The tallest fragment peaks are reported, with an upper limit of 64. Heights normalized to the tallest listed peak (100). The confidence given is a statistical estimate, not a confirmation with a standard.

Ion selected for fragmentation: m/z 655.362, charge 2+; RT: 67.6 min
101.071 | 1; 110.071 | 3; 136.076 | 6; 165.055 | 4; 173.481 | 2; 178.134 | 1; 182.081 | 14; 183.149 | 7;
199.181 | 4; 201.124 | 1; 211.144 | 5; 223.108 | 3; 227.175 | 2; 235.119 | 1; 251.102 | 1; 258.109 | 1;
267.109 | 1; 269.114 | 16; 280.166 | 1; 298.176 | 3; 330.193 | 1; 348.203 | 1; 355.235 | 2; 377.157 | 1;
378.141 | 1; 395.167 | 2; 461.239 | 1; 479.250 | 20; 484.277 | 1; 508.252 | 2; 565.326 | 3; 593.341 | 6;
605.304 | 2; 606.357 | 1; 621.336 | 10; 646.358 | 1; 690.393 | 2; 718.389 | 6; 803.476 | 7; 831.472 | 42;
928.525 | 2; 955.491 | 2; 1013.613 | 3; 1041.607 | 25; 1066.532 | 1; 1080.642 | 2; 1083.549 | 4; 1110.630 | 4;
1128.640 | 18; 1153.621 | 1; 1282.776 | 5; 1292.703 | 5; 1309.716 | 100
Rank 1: ILQEHPIPLSY (very strong)
Formula: C62H96N14O17
Theoretical neutral mass: 1308.7078 Da
Intensity explained: 91%
Source protein: NACHT, LRR and PYD domains-containing protein 1 (NLRP1, Q9C000)
Organism: Homo sapiens
Neutral mass: 1308.709 Da
Labelled peaks: y1+ at 182.08 | y2+ at 269.11 | y4+ at 479.25 | y8+ at 955.49 | y9+ at 1083.55 | b2+ at 227.18 | b3+ at 355.24 | b4+ at 484.28 | b5+ at 621.34 | b6+ at 718.39 | b7+ at 831.47 | b8+ at 928.53 | b9+ at 1041.61 | b10+ at 1128.64 | y2-H2O+ at 251.10 | y4-H2O+ at 461.24 | b10-H2O+ at 1110.63 | a2+ at 199.18 | a5+ at 593.34 | a6+ at 690.39 | a7+ at 803.48 | a9+ at 1013.61 | p-H2O++ at 646.36 | p+ at 1309.72 | int. PI-CO at 183.15 | int. LS at 201.12 | int. PI at 211.14 | int. HP at 235.12 | int. QE at 258.11 | int. EH at 267.11 | int. PLS-H2O at 280.17 | int. PLS at 298.18 | int. HPI at 348.20 | int. QEH-H2O at 377.16 | int. QEH at 395.17 | int. LQEH at 508.25 | Q immonium at 101.07 | H immonium at 110.07 | Y immonium at 136.08

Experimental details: Sampled organism(s): Homo sapiens. Protease: none. MS instrument: Orbitrap Fusion.